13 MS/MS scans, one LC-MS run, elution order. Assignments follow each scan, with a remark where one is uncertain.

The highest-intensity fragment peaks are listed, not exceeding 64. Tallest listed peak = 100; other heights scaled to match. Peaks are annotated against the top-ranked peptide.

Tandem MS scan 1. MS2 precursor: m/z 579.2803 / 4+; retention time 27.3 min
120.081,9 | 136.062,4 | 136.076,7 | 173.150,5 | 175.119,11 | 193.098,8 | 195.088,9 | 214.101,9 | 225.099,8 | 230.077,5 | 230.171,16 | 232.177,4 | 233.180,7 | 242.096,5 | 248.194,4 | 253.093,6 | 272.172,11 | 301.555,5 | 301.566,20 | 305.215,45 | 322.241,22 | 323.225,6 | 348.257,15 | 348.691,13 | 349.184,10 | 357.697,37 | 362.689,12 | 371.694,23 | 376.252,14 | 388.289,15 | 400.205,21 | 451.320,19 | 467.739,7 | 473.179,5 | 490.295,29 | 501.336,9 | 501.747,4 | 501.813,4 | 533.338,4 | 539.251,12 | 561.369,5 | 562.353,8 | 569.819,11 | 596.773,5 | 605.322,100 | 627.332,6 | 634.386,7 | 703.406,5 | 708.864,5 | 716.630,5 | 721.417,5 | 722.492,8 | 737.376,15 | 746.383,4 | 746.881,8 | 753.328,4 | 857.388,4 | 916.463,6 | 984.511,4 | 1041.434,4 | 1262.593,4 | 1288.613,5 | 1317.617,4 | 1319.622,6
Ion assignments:
605.322 b3
305.215 cleaved tag
490.295 b2
371.694 b4(2+)
400.205 b5(2+)
451.320 y1
348.257 a1
737.376 y10-H3PO4(2+)
376.252 b1
362.689 b4-H2O(2+)
539.251 b7(2+)
569.819 y7-H3PO4(2+)
195.088 internal HG
120.081 imm(F)
225.099 internal DH-CO
634.386 y3-H3PO4
136.076 imm(Y)
253.093 internal DH
627.332 y8-H3PO4(2+)
230.077 internal ND
473.179 internal DHGY
721.417 y4-H3PO4
708.864 y9-H3PO4(2+)
Ranking: {"[TMTpro]-ANDHGYDNFRSS[Phospho]NK[TMTpro] picked at isotope +1": "tentative, 50%", "[TMTpro]-ANDHGYDNFRS[Phospho]SNK[TMTpro] picked at isotope +1": "tentative, 45%"}
These differ only in where the modification sits.

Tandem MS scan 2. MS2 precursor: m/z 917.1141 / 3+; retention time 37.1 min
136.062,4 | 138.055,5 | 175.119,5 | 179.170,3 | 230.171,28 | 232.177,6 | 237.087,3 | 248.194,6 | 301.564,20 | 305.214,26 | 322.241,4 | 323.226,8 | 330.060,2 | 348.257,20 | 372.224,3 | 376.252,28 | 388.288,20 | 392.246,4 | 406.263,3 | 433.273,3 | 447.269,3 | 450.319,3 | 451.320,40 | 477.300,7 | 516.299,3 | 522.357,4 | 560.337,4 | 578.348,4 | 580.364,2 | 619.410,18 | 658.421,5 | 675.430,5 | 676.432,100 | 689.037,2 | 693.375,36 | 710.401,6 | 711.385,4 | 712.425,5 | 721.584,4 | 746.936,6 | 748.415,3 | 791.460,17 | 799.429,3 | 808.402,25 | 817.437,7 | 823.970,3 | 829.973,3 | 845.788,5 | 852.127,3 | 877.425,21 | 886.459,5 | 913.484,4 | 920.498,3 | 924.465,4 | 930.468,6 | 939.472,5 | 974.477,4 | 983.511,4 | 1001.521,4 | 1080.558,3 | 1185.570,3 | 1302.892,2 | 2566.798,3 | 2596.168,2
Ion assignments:
676.432 y4
451.320 y1
693.375 b4
376.252 b1
305.214 cleaved tag
808.402 b5
877.425 b6-H3PO4
348.257 a1
619.410 y3
791.460 y5
477.300 b2
746.936 y9-H2O(2+)
712.425 y8(2+)
658.421 y4-H2O
578.348 b3
522.357 y2
974.477 b7-H3PO4
560.337 b3-H2O
920.498 y6
748.415 internal K[TMTpro]AED
Ranking: {"[TMTpro]-ATTDN[Deamidated]S[Phospho]PS[Phospho]SK[TMTpro]AEDGPAK[TMTpro]": "good, 90%"}
Elemental formula: C91[13C]21H186N22[15N]6O46P2 | Explained intensity: 62% | Bonds covered: 12 of 16

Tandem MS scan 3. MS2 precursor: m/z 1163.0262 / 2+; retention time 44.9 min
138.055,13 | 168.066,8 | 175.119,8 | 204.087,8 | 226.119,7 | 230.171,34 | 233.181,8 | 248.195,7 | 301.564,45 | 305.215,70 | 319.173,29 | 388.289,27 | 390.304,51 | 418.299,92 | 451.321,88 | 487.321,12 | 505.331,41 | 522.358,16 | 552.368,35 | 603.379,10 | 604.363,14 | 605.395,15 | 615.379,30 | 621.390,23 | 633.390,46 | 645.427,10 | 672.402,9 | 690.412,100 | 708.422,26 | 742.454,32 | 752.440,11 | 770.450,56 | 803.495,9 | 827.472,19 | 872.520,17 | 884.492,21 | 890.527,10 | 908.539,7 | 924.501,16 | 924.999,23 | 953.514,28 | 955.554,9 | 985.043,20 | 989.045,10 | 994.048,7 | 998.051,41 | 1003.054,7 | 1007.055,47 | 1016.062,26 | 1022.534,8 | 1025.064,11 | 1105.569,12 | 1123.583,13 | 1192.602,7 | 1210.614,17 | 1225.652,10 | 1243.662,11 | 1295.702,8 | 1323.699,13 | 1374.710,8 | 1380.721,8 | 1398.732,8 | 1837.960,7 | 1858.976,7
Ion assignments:
418.299 b1
451.321 y1
305.215 cleaved tag
770.450 b4
390.304 a1
633.390 b3
505.331 b2
552.368 y2
742.454 a4
615.379 b3-H2O
953.514 b7-H3PO4
708.422 y4-H3PO4
621.390 y3-H3PO4
884.492 b6
827.472 b5
605.395 a3
487.321 b2-H2O
752.440 b4-H2O
908.539 y6-H3PO4
Ranking: {"[TMTpro]-ISQHGGS[Phospho]ST[Phospho]SLSS[Phospho]TK[TMTpro]": "speculative, 35%", "[TMTpro]-ISQHGGS[Phospho]S[Phospho]TSLSS[Phospho]TK[TMTpro]": "speculative, 30%", "[TMTpro]-ISQHGGSS[Phospho]T[Phospho]SLSS[Phospho]TK[TMTpro]": "speculative, 20%"}
These differ only in where the modification sits.

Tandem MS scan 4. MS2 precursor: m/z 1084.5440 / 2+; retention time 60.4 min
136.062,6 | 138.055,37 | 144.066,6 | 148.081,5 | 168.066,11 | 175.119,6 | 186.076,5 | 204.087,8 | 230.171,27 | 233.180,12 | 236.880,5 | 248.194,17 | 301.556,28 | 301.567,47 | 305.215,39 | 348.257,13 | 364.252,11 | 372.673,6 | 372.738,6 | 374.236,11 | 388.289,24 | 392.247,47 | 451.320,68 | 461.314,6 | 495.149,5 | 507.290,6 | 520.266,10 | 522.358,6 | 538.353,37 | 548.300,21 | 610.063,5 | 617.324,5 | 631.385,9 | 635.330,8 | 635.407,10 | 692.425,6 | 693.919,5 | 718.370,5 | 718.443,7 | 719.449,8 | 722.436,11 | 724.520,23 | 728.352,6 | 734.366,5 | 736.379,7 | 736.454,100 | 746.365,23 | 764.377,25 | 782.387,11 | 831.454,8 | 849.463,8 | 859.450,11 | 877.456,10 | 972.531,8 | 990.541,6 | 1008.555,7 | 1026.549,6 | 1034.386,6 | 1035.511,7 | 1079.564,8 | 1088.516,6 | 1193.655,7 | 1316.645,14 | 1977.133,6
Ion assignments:
736.454 y4
451.320 y1
392.247 b1
305.215 cleaved tag
538.353 y2
764.377 b5-H3PO4
548.300 b3-H3PO4
364.252 a1
877.456 b6-H3PO4
1079.564 y8
635.330 b4-H3PO4
719.449 y4-H2O iso1
718.443 y4-H2O
990.541 b7-H3PO4
1088.516 b7
Ranking: {"[TMTpro]-SSS[Phospho]SEILGGNDPTSK[TMTpro] picked at isotope +1": "tentative, 50%", "[TMTpro]-SSSS[Phospho]EILGGNDPTSK[TMTpro] picked at isotope +1": "speculative, 30%", "[TMTpro]-SS[Phospho]SSEILGGNDPTSK[TMTpro] picked at isotope +1": "speculative, 10%"}
These differ only in where the modification sits.

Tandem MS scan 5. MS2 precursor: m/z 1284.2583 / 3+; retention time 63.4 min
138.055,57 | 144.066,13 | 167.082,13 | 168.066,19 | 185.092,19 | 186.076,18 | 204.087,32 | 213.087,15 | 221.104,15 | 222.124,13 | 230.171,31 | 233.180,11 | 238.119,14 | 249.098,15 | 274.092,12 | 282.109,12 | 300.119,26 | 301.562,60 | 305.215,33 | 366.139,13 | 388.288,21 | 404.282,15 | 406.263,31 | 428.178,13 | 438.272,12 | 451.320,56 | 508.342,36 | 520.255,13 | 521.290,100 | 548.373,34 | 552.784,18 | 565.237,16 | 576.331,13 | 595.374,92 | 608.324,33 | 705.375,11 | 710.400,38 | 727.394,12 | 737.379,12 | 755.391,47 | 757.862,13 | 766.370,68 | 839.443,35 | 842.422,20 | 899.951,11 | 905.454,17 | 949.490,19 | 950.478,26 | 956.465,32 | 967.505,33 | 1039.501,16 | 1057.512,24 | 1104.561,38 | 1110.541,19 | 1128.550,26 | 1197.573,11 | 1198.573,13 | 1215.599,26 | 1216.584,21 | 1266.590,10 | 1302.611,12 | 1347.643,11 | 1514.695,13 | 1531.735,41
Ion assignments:
521.290 b2
595.374 y3
766.370 y11(2+)
451.320 y1
755.391 b4
1531.735 y11
710.400 y4
1104.561 y7
508.342 y2
839.443 y5
967.505 y6
305.215 cleaved tag
608.324 b3
956.465 b6
406.263 b1
1128.550 b8
950.478 y15(2+)
300.119 internal SPD
1057.512 b7
842.422 b5
949.490 y6-H2O
185.092 internal SP
1110.541 b8-H2O
552.784 y7(2+)
565.237 internal PSDQH
1039.501 b7-H2O
213.087 internal PD
1198.573 b9-H2O iso1
1514.695 b12
167.082 internal SP-H2O
428.178 internal PSDQ
757.862 y11-NH3(2+)
1302.611 b10
282.109 internal SPD-H2O
737.379 b4-H2O
727.394 a4
1347.643 y9
899.951 y14(2+)
1197.573 b9-H2O
Ranking: {"[TMTpro]-TDSFSNTASSPDATS[Phospho]PTGPLPSDQHQEDSGK[TMTpro] picked at isotope +1": "tentative, 45%", "[TMTpro]-TDSFSNTASSPDATSPT[Phospho]GPLPSDQHQEDSGK[TMTpro] picked at isotope +1": "tentative, 40%", "[TMTpro]-TDSFSNTASSPDAT[Phospho]SPTGPLPSDQHQEDSGK[TMTpro] picked at isotope +1": "speculative, 10%"}
These differ only in where the modification sits.

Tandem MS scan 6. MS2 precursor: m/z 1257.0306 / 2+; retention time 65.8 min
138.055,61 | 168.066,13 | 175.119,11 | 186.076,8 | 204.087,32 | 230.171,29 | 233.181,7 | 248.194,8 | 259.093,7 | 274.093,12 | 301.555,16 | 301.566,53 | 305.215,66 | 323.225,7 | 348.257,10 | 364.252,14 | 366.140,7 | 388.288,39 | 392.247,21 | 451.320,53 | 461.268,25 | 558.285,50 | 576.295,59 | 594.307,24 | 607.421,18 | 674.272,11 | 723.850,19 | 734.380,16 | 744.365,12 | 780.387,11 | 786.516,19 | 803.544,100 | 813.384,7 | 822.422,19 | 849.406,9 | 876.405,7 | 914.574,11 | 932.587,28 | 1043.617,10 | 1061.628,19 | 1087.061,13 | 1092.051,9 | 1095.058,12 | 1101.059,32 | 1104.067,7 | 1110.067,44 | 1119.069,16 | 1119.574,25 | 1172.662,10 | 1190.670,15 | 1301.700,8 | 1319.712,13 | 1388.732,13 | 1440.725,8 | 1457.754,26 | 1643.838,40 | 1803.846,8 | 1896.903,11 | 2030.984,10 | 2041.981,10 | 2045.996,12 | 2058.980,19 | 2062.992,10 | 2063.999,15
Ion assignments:
803.544 y4
305.215 cleaved tag
576.295 b3-H3PO4
451.320 y1
932.587 y5
461.268 b2-H3PO4
392.247 b1
1061.628 y6
786.516 y4-NH3
607.421 y2
1190.670 y7
364.252 a1
1319.712 y8
1388.732 y9-H3PO4
914.574 y5-H2O
674.272 b3
1172.662 y7-H2O
1043.617 y6-H2O
1301.700 y8-H2O
Ranking: {"[TMTpro]-SS[Phospho]DWS[Phospho]S[Phospho]EEEEPVRK[TMTpro]": "good, 95%"}
Elemental formula: C85[13C]14H158N21[15N]4O44P3 | Explained intensity: 38% | Bonds covered: 9 of 13

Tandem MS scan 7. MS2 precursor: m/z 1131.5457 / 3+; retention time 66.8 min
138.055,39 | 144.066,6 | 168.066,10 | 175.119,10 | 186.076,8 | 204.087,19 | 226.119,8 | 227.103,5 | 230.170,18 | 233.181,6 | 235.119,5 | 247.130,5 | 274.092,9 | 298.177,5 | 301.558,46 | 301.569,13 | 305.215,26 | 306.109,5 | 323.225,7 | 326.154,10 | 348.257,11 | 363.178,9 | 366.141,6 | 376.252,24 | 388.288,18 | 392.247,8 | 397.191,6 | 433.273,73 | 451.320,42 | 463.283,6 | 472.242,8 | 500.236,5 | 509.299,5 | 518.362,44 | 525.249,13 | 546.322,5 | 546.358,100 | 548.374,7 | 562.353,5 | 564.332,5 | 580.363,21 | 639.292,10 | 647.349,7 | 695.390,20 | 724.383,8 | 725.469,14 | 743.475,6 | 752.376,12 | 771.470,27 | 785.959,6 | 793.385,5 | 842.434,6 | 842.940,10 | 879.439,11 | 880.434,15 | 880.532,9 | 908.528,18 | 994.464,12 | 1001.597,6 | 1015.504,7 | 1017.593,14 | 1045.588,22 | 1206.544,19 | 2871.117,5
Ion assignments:
546.358 b3
433.273 b2
518.362 a3
451.320 y1
771.470 b5
305.215 cleaved tag
376.252 b1
1045.588 b7
580.363 y2
695.390 y3
1206.544 y8-H3PO4
908.528 b6
880.434 y5-H3PO4 iso1
1017.593 a7
525.249 internal PPMAQ
994.464 y6-H3PO4
879.439 y5-H3PO4
348.257 a1
326.154 internal PPM
842.940 b13(2+) iso1
639.292 internal PPMAQN
880.532 a6
363.178 internal PQH
226.119 internal PQ
842.434 b13(2+)
743.475 a5
397.191 internal PPMA
235.119 internal HP
562.353 y2-H2O
500.236 internal PQHH
793.385 y4-NH3
Ranking: {"[TMTpro]-AGIPQHHPPMAQNLQYPDDS[Phospho]DDEK[TMTpro] picked at isotope +1": "good, 90%"}
Elemental formula: C131[13C]14H222N35[15N]4O50PS | Explained intensity: 64% | Bonds covered: 10 of 23

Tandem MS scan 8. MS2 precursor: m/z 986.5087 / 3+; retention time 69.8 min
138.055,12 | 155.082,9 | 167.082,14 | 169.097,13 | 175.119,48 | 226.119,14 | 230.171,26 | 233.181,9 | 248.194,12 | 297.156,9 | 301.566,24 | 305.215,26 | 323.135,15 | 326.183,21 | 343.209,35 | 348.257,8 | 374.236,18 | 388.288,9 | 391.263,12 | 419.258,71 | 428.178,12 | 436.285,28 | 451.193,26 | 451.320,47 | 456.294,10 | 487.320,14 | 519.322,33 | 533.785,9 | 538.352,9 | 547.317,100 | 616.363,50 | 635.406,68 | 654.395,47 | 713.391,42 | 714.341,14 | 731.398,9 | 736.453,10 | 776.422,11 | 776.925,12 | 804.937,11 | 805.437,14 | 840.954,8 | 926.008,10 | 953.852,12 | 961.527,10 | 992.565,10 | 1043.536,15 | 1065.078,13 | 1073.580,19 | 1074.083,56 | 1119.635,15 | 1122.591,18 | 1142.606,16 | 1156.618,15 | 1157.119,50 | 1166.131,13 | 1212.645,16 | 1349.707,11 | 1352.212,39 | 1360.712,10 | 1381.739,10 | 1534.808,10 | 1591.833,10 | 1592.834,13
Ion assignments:
547.317 b2
419.258 b1
1074.083 y23(2+) iso1
1157.119 y25-H3PO4(2+) iso1
175.119 y1
654.395 y6
713.391 b4-H3PO4
343.209 y3
519.322 a2
305.215 cleaved tag
326.183 y3-NH3
1073.580 y23(2+)
1212.645 y12-NH3
1156.618 y25-H3PO4(2+)
805.437 y17(2+) iso1
226.119 internal QP
1592.834 y17-NH3 iso1
169.097 internal PA
391.263 a1
776.925 y16(2+) iso1
804.937 y17(2+)
776.422 y16(2+)
456.294 y4
1591.833 y17-NH3
1534.808 y16-NH3
992.565 y10-NH3
297.156 internal PQA
155.082 internal GP
Ranking: {"[TMTpro]-NQPS[Phospho]PQAGLAGPGPAGYGAARPTIPAR picked at isotope +1": "good, 90%"}
Elemental formula: C120[13C]7H204N37[15N]2O40P | Explained intensity: 53% | Bonds covered: 9 of 26

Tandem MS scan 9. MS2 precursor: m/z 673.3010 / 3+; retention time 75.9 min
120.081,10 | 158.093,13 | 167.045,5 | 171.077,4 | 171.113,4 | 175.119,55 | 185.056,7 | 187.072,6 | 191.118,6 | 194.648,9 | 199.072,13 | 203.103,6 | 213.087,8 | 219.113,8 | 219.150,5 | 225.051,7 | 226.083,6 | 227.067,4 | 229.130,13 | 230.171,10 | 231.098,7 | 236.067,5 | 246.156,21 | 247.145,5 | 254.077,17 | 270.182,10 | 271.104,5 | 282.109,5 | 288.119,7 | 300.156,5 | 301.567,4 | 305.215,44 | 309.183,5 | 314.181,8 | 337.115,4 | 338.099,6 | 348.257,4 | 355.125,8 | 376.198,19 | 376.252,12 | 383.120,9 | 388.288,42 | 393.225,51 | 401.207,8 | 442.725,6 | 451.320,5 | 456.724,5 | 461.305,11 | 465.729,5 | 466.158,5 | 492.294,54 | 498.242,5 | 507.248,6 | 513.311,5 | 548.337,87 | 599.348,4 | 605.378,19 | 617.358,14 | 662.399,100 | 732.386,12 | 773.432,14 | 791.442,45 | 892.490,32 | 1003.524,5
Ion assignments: -
Ranking: not identified

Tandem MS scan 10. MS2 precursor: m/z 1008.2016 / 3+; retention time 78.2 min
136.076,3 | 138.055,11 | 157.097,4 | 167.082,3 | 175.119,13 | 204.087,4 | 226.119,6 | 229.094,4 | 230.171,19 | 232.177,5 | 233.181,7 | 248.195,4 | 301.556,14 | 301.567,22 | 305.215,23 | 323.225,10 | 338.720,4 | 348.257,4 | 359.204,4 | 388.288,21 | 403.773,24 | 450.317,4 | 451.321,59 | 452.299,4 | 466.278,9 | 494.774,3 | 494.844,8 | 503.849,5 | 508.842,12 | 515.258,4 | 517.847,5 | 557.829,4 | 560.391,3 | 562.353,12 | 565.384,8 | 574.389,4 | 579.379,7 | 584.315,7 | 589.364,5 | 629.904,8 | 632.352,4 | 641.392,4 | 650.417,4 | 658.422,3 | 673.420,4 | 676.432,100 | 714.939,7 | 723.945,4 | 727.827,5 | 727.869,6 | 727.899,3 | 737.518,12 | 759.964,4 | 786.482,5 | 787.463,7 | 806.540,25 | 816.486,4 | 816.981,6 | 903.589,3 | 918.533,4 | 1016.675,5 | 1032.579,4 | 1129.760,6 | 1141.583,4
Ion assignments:
676.432 y3
451.321 y1
806.540 b2-H3PO4
403.773 b2-H3PO4(2+)
305.215 cleaved tag
562.353 y2-NH3
508.842 b4-H3PO4(2+)
737.518 b1
629.904 b6-H3PO4(2+)
565.384 b5-H3PO4(2+)
787.463 y4-NH3
579.379 y2
226.119 internal QP
816.981 b10-H3PO4(2+) iso1
1129.760 b5-H3PO4
786.482 y4-H2O
1016.675 b4-H3PO4
673.420 b7-H3PO4(2+)
723.945 b8-H3PO4(2+)
452.299 b3-H3PO4(2+)
1032.579 y6
557.829 b4(2+)
229.094 internal NN
816.486 b10-H3PO4(2+)
918.533 y5
338.720 y3(2+)
903.589 b3-H3PO4
658.422 y3-H2O
Ranking: {"[TMTpro]-K[TMTpro]S[Phospho]PLIESTANMENNQPQK[TMTpro] picked at isotope +1": "firm, 99%"}
Elemental formula: C108[13C]21H217N28[15N]6O43PS | Explained intensity: 60% | Bonds covered: 7 of 17

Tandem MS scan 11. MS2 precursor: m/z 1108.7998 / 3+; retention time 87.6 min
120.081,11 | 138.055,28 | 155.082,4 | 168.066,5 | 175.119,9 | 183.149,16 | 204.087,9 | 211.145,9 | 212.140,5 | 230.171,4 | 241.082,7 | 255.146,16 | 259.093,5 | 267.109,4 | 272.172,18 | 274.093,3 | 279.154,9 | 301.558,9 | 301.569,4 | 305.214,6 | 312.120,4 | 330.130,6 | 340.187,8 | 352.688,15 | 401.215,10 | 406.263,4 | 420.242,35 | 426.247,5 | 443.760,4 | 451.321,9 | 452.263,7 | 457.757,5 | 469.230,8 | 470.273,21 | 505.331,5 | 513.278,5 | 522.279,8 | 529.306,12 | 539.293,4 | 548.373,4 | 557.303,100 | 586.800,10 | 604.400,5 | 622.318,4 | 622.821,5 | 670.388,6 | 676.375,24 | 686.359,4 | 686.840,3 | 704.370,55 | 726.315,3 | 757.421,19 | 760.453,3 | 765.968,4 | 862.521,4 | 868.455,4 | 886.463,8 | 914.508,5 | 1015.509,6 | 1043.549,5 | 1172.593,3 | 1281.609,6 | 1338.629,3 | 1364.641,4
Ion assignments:
557.303 b2
704.370 b3
420.242 b1
676.375 a3
470.273 y4
757.421 y7
272.172 y2
183.149 internal PI-CO
255.146 y2-NH3
352.688 b3(2+)
529.306 a2
120.081 imm(F)
586.800 b7(2+)
401.215 b4(2+)
211.145 internal PI
175.119 y1
279.154 b2(2+)
886.463 y8
340.187 internal PIE
469.230 internal PIEE
522.279 b6(2+)
241.082 internal EE-H2O
452.263 y4-H2O
330.130 internal EEA
1015.509 y9
305.214 cleaved tag
670.388 y6
513.278 b6-H2O(2+)
259.093 internal EE
914.508 b5
622.821 b8(2+) iso1
1043.549 b6
457.757 b5(2+)
686.359 b3-H2O
312.120 internal EEA-H2O
539.293 b2-H2O
622.318 b8(2+)
868.455 y8-H2O
1172.593 b7
686.840 b9(2+)
Ranking: {"[TMTpro]-DHFPIEEAEEEDTS[Phospho]S[Phospho]QEESISPTPR picked at isotope +1": "speculative, 35%", "[TMTpro]-DHFPIEEAEEEDT[Phospho]S[Phospho]SQEESISPTPR picked at isotope +1": "speculative, 30%", "[TMTpro]-DHFPIEEAEEEDT[Phospho]SS[Phospho]QEESISPTPR picked at isotope +1": "speculative, 30%"}
These differ only in where the modification sits.

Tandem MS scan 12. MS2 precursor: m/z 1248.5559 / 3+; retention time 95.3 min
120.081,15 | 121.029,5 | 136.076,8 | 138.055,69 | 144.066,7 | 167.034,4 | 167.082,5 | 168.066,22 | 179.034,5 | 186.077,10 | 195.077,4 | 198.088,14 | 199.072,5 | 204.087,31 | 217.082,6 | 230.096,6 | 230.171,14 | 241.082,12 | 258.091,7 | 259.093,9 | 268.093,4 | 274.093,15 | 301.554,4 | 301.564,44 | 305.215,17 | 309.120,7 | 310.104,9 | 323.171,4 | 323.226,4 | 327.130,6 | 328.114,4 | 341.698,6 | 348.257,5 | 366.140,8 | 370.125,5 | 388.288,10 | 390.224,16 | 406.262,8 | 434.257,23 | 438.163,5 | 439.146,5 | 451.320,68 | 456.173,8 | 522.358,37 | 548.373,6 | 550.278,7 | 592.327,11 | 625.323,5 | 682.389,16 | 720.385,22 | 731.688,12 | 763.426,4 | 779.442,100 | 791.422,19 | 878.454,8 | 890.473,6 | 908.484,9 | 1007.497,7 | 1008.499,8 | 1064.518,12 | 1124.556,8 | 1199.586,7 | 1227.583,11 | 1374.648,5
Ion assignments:
779.442 y4
451.320 y1
522.358 y2
434.257 b1
720.385 b4
791.422 b5
305.215 cleaved tag
390.224 y4(2+)
682.389 y3
120.081 imm(F)
241.082 internal EE-H2O
1064.518 b8
1227.583 b9
592.327 b3
259.093 internal EE
908.484 y5
878.454 b6
1124.556 y7
1008.499 b7 iso1
136.076 imm(Y)
406.262 a1
258.091 internal PC[Carbamidomethyl]
1007.497 b7
1199.586 a9
890.473 y5-H2O
230.096 internal PC[Carbamidomethyl]-CO
341.698 y3(2+)
217.082 internal SE
199.072 internal SE-H2O
1374.648 b10
763.426 a5
Ranking: {"[TMTpro]-EGTQASEGYFS[Phospho]QSQEEEFAQSEEPC[Carbamidomethyl]AK[TMTpro] picked at isotope +2": "tentative, 50%", "[TMTpro]-EGTQASEGYFSQS[Phospho]QEEEFAQSEEPC[Carbamidomethyl]AK[TMTpro] picked at isotope +2": "tentative, 45%", "[TMTpro]-EGTQASEGYFSQSQEEEFAQS[Phospho]EEPC[Carbamidomethyl]AK[TMTpro] picked at isotope +2": "speculative, 5%"}
These differ only in where the modification sits.

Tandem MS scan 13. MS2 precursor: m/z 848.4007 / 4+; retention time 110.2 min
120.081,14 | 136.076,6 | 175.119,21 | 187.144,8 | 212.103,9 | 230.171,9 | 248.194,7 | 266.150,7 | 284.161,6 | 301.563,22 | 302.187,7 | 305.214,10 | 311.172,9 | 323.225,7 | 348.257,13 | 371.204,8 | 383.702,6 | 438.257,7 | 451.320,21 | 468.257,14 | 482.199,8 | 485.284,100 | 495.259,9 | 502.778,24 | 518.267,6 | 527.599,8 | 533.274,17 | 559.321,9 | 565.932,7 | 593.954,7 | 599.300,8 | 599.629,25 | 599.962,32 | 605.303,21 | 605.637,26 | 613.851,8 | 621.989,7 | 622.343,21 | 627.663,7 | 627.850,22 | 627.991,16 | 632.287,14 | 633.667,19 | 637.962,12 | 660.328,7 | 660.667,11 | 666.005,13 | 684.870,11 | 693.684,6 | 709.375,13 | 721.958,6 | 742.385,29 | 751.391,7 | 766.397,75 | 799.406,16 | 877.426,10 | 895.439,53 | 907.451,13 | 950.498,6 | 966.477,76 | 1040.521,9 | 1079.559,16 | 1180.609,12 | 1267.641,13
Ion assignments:
485.284 y4
966.477 y9
766.397 y7
895.439 y8
742.385 b10-H3PO4(2+)
502.778 b6-H3PO4(2+)
627.850 b8-H3PO4(2+)
175.119 y1
622.343 y5
1079.559 y10
799.406 b11-H3PO4(2+)
468.257 y4-NH3
120.081 imm(F)
709.375 y6
1267.641 y12
1180.609 y11
684.870 b9-H3PO4(2+)
877.426 y8-H2O
305.214 cleaved tag
212.103 internal PN
311.172 internal PNV
559.321 b7-H3PO4(2+)
599.300 b7-H2O(2+)
371.204 y3-NH3
565.932 b11(3+)
438.257 b5-H3PO4(2+)
383.702 y7(2+)
Ranking: {"[TMTpro]-FRT[Phospho]PSELHNDNFS[Phospho]LSTIAEGSHPNVR picked at isotope +1": "fair, 65%", "[TMTpro]-FRTPS[Phospho]ELHNDNFS[Phospho]LSTIAEGSHPNVR picked at isotope +1": "speculative, 25%", "[TMTpro]-FRT[Phospho]PSELHNDNFSLS[Phospho]TIAEGSHPNVR picked at isotope +1": "speculative, 5%"}
These differ only in where the modification sits.

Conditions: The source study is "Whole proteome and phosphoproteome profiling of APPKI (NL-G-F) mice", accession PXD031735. Source organism: Mus musculus. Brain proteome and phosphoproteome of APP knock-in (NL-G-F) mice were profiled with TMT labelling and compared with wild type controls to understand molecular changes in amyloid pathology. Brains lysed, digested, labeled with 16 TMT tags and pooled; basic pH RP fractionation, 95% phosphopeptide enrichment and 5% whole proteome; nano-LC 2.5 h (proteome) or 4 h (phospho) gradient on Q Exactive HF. Experimental condition: material: brain. The protease used was trypsin. Fragmentation by HCD; spectra measured on Q Exactive HF.